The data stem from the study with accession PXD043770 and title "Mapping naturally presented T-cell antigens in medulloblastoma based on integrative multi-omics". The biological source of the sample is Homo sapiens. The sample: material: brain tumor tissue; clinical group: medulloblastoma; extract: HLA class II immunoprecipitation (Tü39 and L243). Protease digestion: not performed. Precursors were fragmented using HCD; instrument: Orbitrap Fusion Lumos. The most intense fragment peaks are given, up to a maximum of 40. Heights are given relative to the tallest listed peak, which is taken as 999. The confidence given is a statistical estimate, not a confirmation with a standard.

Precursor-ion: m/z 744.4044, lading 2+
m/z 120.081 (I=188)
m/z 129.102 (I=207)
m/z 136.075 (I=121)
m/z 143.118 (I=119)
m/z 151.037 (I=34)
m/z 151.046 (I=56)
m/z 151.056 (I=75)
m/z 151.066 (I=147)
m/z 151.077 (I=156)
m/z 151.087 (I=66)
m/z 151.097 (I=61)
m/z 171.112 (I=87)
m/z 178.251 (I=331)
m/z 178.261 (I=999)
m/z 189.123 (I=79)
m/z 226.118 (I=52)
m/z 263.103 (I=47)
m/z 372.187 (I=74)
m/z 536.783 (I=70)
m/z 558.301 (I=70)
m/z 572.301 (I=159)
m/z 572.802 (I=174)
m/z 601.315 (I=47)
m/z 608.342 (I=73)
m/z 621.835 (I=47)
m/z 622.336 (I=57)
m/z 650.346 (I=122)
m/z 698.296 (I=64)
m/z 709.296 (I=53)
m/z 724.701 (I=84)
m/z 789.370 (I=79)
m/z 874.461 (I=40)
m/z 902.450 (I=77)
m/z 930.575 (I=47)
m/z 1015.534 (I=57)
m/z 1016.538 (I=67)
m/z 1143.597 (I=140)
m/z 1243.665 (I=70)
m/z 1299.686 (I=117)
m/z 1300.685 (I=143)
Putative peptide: FDNKFHIIGAVGIG
Probability: 99%
Modifications: none
Precursor mass error: +0.7 ppm
Intensity explained: 37%
Cleavages seen: 8 of 13
Protein match: CD9 antigen (CD9, P21926)
Organism: Homo sapiens
Neutral mass: 1486.794 Da
Marked peaks: y2 = 189.123, b2 = 263.103, b6 = 789.370, b7 = 902.450, b8 = 1015.534, b9²⁺ = 536.783, b10 = 1143.597, b10²⁺ = 572.301, b11²⁺ = 621.835, b12 = 1299.686, b12²⁺ = 650.346, y2-H2O = 171.112, a7 = 874.461, Imm-F = 120.081, b10²⁺ 13C = 572.802, b11²⁺ 13C = 622.336, b8 13C = 1016.538, b12 13C = 1300.685